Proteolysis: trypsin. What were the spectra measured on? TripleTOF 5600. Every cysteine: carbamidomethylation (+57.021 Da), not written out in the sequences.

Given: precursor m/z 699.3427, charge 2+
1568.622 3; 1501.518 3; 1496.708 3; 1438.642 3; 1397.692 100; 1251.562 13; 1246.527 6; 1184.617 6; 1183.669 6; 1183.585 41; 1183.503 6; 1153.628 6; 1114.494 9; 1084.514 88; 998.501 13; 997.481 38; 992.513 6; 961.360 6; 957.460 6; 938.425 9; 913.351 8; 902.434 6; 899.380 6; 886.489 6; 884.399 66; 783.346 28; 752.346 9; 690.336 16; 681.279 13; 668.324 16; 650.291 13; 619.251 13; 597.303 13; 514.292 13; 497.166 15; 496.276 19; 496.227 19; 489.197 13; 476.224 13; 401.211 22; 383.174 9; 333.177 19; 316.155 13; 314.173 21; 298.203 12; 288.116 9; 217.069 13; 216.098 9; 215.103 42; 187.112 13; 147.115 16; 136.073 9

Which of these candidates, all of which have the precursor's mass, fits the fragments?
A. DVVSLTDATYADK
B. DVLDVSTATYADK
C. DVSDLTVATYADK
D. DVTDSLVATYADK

Answer A: DVVSLTDATYADK.

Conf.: 99%
Labelled peaks:
147.115 y1
333.177 y3
668.324 y6
783.346 y7
884.399 y8
997.481 y9
1084.514 y10
1183.585 y11
215.103 b2
314.173 b3
514.292 b5
902.434 b9
1251.562 b12
316.155 y3-NH3
383.174 y7-H2O(2+)
496.276 b5-H2O
690.336 precursor-H2O(2+)
288.116 internal TDA